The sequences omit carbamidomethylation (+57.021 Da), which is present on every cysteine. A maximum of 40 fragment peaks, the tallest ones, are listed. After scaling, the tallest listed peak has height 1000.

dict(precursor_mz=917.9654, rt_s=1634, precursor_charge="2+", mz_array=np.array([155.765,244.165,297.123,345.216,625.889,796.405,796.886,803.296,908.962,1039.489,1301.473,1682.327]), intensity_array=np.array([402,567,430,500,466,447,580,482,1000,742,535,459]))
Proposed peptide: MTHVLRGEDHISNTPK
Match confidence: 60%
Assigned peaks: y2 244.165 | y3 345.216 | prec-H2O^2 908.962 | b9 1039.489

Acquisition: Sample from Bacillus atrophaeus ATCC 9372. Experimental condition: strain: ATCC 9372; material: spores; extract: SDS-PAGE single band, trypsin digest. The proteins underwent trypsin digestion. Instrument of acquisition: Q Exactive HF.